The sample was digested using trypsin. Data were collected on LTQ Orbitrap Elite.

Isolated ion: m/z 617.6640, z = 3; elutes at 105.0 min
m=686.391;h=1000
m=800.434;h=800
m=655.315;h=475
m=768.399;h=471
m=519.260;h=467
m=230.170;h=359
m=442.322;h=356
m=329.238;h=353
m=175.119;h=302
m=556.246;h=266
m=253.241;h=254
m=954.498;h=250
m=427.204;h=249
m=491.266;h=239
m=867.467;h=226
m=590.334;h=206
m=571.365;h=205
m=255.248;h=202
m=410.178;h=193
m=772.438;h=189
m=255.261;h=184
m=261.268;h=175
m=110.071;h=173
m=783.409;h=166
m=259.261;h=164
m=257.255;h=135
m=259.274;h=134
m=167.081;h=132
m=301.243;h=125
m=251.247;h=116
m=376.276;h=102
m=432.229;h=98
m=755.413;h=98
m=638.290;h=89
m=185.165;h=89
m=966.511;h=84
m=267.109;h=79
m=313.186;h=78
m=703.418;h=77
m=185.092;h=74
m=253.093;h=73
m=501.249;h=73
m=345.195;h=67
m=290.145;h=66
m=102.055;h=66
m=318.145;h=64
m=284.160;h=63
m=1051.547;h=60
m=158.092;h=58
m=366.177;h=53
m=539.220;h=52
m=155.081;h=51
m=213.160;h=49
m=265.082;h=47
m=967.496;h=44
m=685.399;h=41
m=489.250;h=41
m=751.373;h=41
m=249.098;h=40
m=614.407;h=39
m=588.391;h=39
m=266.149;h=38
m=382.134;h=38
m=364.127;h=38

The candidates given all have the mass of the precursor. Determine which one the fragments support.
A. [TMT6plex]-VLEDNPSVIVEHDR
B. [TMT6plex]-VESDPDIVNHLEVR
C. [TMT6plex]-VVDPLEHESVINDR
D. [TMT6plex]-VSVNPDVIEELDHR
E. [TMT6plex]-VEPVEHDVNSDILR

A; [TMT6plex]-VLEDNPSVIVEHDR.

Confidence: 0.99
Peak identities: imm E 102.055, imm H 110.071, y1-NH3 158.092, internal PS-H2O 167.081, y1 175.119, internal PS 185.092, internal VI-CO 185.165, internal VI 213.160, intact tag 230.170, internal EH-H2O 249.098, internal HD 253.093, internal PSV-H2O 266.149, internal EH 267.109, internal PSV 284.160, y2 290.145, a1 301.243, b1 329.238, internal EHD-H2O 364.127, internal VEH 366.177, internal EHD 382.134, y3-NH3 410.178, y3 427.204, b2 442.322, y4-NH3 539.220, y4 556.246, b3 571.365, y5-NH3 638.290, y5 655.315, b4 686.391, y6-NH3 751.373, y6 768.399, a5 772.438, b5-NH3 783.409, b5 800.434, y7 867.467, y8 954.498, b7-H2O 966.511, b7-NH3 967.496, y9 1051.547